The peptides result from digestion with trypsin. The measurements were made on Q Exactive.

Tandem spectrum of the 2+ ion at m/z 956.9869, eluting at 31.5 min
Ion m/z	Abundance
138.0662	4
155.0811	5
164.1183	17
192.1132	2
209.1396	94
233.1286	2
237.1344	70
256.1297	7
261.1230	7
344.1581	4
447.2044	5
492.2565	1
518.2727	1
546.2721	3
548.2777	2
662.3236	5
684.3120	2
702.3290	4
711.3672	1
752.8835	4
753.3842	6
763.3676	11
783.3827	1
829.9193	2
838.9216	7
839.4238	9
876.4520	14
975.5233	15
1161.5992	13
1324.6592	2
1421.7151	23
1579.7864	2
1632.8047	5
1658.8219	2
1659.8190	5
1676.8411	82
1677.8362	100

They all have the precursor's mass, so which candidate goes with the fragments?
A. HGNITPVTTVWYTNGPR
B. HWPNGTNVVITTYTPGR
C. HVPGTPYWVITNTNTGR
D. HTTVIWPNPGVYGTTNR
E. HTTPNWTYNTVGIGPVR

Result: C, HVPGTPYWVITNTNTGR. Compare the matched b and y ions: 0 for A, 0 for B, 14 for C, 1 for D and 0 for E.

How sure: 0.99
Fragment matches: 548.28 -> y5, 662.32 -> y6, 763.37 -> y7, 876.45 -> y8, 975.52 -> y9, 1161.60 -> y10, 1324.66 -> y11, 1421.72 -> y12, 711.37 -> y12^2, 1579.79 -> y14, 1676.84 -> y15, 838.92 -> y15^2, 237.13 -> b2, 492.26 -> b5, 752.88 -> y13-H2O^2, 1658.82 -> y15-H2O, 1659.82 -> y15-NH3, 829.92 -> y15-H2O^2, 209.14 -> a2, 155.08 -> int(PG), 233.13 -> int(PY-CO), 256.13 -> int(PGT), 261.12 -> int(PY), 447.20 -> int(PYW), 546.27 -> int(PYWV), 702.33 -> int(PGTPYW), 753.38 -> y13-H2O^2 13C, 839.42 -> y15^2 13C, 1677.84 -> y15 13C